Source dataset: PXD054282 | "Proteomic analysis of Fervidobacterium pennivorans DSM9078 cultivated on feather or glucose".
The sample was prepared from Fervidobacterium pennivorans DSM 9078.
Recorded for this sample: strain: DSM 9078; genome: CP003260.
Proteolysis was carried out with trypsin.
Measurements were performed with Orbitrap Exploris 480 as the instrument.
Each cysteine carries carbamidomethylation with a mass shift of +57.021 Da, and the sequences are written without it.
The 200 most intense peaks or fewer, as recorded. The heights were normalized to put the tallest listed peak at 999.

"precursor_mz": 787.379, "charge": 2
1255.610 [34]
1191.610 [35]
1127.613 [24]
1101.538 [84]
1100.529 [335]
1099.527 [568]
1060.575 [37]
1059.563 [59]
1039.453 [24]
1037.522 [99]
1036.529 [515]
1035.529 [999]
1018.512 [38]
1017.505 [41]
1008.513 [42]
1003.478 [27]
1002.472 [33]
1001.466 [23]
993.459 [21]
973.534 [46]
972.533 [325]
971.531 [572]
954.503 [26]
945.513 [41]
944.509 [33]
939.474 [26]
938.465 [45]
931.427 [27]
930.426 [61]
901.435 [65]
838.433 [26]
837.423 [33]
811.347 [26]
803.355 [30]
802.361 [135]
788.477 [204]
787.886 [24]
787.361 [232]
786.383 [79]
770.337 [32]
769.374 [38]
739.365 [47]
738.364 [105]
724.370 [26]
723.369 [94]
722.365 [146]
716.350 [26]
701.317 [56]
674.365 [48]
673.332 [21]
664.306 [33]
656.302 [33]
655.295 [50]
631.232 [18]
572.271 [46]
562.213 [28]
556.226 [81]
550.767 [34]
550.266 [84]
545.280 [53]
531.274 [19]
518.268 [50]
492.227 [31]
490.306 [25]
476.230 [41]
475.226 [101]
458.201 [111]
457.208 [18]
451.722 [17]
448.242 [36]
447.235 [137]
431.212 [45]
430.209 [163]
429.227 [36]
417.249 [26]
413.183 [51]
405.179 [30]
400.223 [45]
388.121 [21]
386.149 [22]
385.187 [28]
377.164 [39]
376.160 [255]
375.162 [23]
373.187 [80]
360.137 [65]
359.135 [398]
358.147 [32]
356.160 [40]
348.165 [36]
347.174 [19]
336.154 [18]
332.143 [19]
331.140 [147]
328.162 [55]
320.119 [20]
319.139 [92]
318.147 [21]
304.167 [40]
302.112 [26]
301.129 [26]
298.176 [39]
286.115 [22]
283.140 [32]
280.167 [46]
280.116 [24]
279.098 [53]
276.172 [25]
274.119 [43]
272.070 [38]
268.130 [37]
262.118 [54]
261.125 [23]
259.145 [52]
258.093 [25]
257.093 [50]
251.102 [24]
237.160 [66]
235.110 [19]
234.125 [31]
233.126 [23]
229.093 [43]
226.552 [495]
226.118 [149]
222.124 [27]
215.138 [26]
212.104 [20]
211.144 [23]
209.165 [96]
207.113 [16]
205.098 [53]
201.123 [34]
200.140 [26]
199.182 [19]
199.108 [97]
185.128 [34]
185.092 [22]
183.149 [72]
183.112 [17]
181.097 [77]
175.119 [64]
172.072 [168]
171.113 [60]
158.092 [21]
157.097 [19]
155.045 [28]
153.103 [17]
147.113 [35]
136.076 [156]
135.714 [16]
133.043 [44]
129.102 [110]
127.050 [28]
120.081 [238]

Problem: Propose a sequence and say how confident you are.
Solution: {"GNFGVPTVFVSM[+15.9949]M[+15.9949]R": "99%"}

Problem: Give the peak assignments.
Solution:
immonium F	120.081
b2-NH3	155.045
y1-NH3	158.092
b2	172.072
y1	175.119
int VPT-H2O	280.167
int VPT	298.176
b3-H2O	301.129
b3-NH3	302.112
int FGV	304.167
b3	319.139
a4	348.165
b4-H2O	358.147
b4-NH3	359.135
b4-NH3 M+1	360.137
b4	376.160
b4 M+1	377.164
a5	447.235
a5 M+1	448.242
b5-NH3	458.201
b5	475.226
b5 M+1	476.230
y9-CH4SO 2+	518.268
y9 2+	550.266
y9 2+ M+1	550.767
y4	556.226
y5	655.295
y5 M+1	656.302
b7	673.332
y6-CH4SO	738.364
y6-CH4SO M+1	739.365
y6	802.361
y7-CH4SO	837.423
y7-CH4SO M+1	838.433
y7	901.435
y8	1002.472
y8 M+1	1003.478
y9-CH4SO	1035.529
y9-CH4SO M+1	1036.529
y9	1099.527
y9 M+1	1100.529
y9 M+2	1101.538
y11-CH4SO	1191.610
y11	1255.610

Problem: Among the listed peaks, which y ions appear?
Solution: y1, y4, y5, y6, y7, y8, y9 and y11.

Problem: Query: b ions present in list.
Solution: b2, b3, b4, b5 and b7.

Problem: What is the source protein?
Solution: Fervidolysin (fls, Q93LQ6), residues 487 to 500.